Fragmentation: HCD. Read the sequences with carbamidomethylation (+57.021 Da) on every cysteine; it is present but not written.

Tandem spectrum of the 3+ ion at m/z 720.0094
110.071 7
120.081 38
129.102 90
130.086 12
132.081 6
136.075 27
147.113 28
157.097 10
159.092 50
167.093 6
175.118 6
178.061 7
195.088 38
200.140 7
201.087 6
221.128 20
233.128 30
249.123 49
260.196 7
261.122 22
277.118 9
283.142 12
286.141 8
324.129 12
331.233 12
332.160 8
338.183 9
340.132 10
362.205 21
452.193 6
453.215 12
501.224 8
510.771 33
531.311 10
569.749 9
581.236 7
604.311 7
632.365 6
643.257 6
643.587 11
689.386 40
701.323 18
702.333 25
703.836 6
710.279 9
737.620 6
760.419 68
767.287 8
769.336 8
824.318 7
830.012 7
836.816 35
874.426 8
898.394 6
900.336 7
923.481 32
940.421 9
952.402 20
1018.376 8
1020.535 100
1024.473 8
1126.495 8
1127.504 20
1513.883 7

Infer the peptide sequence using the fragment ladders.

For the precursor at m/z 720.0094 in charge state 3+, the neutral mass is 2157.006 Da.

Start at 19.018 (water plus a proton) and follow the y series from the C-terminus:
y1 147.113: +128.095 = K
y2 260.196: +113.083 = L/I
y3 331.233: +71.037 = A
y5 531.311: +200.078 = a gap consistent with A + E
y6 632.365: +101.054 = T
y7 689.386: +57.021 = G
y8 760.419: +71.033 = A
y9 923.481: +163.062 = Y
y10 1020.535: +97.054 = P
From the final y ion to the full peptide (MH+): 1137.48 = residues not identified by this step

From the N-terminus, the b series, with one proton (1.007) as its origin:
b2 195.088: +194.081 = a gap consistent with G + H
b3 324.129: +129.041 = E
b4 452.193: +128.064 = Q
b5 581.236: +129.043 = E
b6 710.279: +129.043 = E
b7 767.287: +57.008 = G
b8 824.318: +57.031 = G
b9 952.402: +128.084 = K

From b 952.402, y 1020.535 and the neutral mass: 186.08 = W

These singly charged ions give only part of the sequence: [194.081 Da]EQEEGGKWPYAGT[200.078 Da]ALK. Each L may be isoleucine.

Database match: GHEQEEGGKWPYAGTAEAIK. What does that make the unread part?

- GH: calculated 194.080, observed 194.081
- AE: calculated 200.080, observed 200.078
Total: 2157.013 Da calculated, 2157.006 Da from the precursor.

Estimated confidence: almost certain
Peak identities: 110.071 is imm H | 129.102 is y1-H2O+ | 130.086 is y1-NH3+ | 136.075 is imm Y | 147.113 is y1+ | 159.092 is imm W | 167.093 is a2+ | 195.088 is b2+ | 201.087 is int AE | 233.128 is int PY-CO | 260.196 is y2+ | 261.122 is int PY | 324.129 is b3+ | 331.233 is y3+ | 332.160 is int PYA | 452.193 is b4+ | 510.771 is y10++ | 531.311 is y5+ | 569.749 is b10++ | 581.236 is b5+ | 632.365 is y6+ | 689.386 is y7+ | 710.279 is b6+ | 760.419 is y8+ | 767.287 is b7+ | 824.318 is b8+ | 923.481 is y9+ | 952.402 is b9+ | 1020.535 is y10+